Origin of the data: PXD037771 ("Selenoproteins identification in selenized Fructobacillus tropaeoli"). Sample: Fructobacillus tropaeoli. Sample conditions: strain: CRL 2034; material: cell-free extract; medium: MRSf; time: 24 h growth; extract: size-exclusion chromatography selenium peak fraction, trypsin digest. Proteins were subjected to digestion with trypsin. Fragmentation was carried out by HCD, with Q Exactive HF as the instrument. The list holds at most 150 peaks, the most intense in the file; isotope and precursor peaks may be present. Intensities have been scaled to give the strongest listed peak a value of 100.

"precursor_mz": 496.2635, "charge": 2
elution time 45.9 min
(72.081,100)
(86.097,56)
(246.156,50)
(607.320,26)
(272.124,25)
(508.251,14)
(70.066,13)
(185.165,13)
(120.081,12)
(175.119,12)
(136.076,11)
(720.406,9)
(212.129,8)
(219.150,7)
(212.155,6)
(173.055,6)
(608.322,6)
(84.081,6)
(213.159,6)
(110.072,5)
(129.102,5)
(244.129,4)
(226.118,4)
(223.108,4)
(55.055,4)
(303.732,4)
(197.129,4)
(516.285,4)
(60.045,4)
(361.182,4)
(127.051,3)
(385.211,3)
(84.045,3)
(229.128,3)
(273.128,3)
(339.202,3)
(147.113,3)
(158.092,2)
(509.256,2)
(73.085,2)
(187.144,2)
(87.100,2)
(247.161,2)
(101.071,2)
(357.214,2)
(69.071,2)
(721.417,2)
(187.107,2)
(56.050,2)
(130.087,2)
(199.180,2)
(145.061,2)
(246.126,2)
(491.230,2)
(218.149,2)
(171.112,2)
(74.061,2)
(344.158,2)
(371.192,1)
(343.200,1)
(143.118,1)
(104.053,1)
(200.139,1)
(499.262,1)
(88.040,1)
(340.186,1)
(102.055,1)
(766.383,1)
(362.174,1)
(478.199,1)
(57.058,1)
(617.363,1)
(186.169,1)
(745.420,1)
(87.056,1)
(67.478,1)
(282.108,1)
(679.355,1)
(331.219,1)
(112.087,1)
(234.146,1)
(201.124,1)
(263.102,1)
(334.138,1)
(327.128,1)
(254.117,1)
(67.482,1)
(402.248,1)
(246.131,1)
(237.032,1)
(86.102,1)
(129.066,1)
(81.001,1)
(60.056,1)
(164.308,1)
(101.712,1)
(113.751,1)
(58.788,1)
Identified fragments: 175.119 is y1+, 246.156 is y2+, 361.182 is y3+, 508.251 is y4+, 607.320 is y5+, 720.406 is y6+, 173.055 is b2+, 272.124 is b3+, 385.211 is b4+, 158.092 is y1-NH3+, 229.128 is y2-NH3+, 344.158 is y3-NH3+, 145.061 is a2+, 244.129 is a3+, 357.214 is a4+, 185.165 is internal VI-CO, 213.159 is internal VI, 263.102 is internal FD, 334.138 is internal FDA, 362.174 is internal VFD, 72.081 is immonium V, 86.097 is immonium L/I, 88.040 is immonium D, 112.087 is immonium R-NH3, 120.081 is immonium F, 73.085 is immonium V iso1, 87.100 is immonium L/I iso1, 186.169 is internal VI-CO iso1, 247.161 is y2+ iso1, 273.128 is b3+ iso1, 509.256 is y4+ iso1, 608.322 is y5+ iso1
Proposed peptide: GDVIVFDAR (confident)
Modifications: none
Formula: C44H70N12O14
Theoretical neutral mass: 990.5134 Da
Precursor mass error: -1.0 ppm
Share of listed intensity explained: 70%
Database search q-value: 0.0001
Order taken from the database: G1-D2